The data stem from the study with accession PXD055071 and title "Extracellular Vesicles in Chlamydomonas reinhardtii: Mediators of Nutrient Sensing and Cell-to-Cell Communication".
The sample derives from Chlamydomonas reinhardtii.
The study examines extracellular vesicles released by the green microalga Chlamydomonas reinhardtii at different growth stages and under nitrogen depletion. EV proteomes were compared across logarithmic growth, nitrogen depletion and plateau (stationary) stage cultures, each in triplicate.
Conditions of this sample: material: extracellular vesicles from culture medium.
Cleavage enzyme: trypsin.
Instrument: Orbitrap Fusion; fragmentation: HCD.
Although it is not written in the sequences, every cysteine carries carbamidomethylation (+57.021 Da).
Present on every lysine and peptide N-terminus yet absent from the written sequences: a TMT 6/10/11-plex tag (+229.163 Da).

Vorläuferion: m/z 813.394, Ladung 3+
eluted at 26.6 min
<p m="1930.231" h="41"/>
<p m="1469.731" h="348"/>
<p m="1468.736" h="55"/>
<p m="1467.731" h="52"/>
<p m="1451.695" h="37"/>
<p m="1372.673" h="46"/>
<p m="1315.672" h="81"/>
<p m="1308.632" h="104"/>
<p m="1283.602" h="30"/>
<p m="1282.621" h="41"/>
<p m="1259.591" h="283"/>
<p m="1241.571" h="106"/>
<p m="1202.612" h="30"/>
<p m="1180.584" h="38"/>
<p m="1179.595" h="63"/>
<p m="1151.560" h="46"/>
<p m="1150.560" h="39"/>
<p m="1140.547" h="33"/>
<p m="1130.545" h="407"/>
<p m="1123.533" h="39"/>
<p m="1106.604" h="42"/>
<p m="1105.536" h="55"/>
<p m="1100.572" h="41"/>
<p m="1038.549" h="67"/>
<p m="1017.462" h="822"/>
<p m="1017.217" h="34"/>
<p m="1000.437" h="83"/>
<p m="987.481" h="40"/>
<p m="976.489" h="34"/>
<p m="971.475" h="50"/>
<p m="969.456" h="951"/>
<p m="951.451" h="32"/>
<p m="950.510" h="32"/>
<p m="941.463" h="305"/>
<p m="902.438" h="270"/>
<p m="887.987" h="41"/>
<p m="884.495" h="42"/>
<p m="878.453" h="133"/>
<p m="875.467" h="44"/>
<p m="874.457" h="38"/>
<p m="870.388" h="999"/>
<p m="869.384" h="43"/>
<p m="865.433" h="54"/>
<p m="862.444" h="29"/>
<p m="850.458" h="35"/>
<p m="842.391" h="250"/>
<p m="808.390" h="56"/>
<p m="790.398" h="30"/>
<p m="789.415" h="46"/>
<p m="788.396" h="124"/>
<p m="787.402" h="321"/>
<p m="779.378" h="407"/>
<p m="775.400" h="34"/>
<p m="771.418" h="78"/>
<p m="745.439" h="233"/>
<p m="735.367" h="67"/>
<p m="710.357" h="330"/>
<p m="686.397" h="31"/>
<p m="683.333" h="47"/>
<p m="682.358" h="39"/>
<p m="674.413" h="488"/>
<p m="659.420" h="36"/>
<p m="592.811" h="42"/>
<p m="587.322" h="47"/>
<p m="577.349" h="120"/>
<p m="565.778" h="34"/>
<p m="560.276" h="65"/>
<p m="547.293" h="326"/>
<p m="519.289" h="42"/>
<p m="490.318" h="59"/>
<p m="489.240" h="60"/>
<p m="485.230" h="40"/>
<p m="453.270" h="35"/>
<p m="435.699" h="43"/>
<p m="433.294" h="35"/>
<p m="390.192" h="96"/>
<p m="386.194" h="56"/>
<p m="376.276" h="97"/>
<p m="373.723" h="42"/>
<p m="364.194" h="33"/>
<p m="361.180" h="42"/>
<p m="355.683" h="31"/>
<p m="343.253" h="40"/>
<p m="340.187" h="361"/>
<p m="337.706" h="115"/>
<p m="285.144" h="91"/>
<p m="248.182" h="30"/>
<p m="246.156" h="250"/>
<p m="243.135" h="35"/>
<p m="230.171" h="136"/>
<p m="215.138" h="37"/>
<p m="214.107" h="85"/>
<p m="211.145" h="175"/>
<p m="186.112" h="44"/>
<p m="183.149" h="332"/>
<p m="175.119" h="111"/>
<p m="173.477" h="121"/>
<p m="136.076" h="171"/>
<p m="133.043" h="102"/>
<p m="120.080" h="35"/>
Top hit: TSEYCVPIEIN(deam)DINAQDAR (confidence 0.98)
Modified residues: deamidation on N11 | Elemental formula: C100[13C]4H165N26[15N]O38S | Monoisotopic mass: 2437.1634 Da | Bonds covered: 15 of 18 | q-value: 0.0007 | Species: Chlamydomonas reinhardtii | Precursor neutral mass: 2437.160 Da | Residues the ladder does not order: T1-E3, I13-N14
Fragment matches: 870.388: b5, 969.456: b6, 1017.462: y9, 1130.545: y10, 340.187: int(PIE), 1469.731: y13, 183.149: int(PI-CO), 710.357: b4, 547.293: b3, 787.402: y7, 941.463: a6, 1259.591: y11, 902.438: y8, 842.391: a5, 246.156: y2, 211.145: int(PI), 136.076: Imm-Y, 230.171: whole tag, 175.119: y1, 1241.571: y11-H2O, 1308.632: b9, 133.043: Imm-C(cam), 1000.437: y9-NH3, 735.367: y13²⁺, 560.276: y5, 1179.595: b8, 489.240: y4, 1372.673: y12, 361.180: y3, 682.358: a4, 215.138: int(IE-CO), 453.270: int(PIEI), 243.135: int(IE), 565.778: y10²⁺, 951.451: b6-H2O